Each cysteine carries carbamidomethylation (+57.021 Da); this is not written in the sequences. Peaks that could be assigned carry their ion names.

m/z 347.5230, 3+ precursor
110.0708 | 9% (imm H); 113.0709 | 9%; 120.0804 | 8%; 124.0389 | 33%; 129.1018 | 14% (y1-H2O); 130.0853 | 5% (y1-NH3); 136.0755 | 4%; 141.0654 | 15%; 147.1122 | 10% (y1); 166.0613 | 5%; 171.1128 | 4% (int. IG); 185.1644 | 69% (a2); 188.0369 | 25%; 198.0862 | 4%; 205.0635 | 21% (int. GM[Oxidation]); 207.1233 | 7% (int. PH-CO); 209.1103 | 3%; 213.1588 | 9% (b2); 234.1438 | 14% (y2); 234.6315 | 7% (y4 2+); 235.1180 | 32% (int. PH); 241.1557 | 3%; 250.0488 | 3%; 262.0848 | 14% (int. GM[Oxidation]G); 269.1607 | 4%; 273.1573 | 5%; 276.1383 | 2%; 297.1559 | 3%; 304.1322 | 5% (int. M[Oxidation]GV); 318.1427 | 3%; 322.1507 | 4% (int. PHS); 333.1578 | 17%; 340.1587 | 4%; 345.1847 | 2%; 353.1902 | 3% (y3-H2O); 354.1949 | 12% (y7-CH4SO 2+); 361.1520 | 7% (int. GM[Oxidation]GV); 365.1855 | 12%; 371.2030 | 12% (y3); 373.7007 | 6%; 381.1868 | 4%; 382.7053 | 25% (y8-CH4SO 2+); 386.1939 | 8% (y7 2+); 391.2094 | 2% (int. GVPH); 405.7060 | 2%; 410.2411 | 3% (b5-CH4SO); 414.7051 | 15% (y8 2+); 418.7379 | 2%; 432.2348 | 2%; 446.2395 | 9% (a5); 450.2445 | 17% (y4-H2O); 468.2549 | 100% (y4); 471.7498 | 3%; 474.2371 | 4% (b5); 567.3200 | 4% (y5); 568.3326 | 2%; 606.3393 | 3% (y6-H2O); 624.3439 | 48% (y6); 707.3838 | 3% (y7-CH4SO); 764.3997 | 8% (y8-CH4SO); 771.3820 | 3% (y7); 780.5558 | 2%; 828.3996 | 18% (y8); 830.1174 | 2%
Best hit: VIGM[Oxidation]GVPHSK
Confidence in the match: 99%
PTMs: oxidation on M4 | Formula: C45H77N13O13S | Error: -1.2 ppm | Matched intensity: 74% | Cleavages seen: 8 of 9 | Protein's organism: Homo sapiens | Measured neutral mass: 1039.547 Da | Residues whose order the peaks leave open: V1-I2

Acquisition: This sample is of Homo sapiens origin. Cleavage enzyme: trypsin. These are HCD spectra.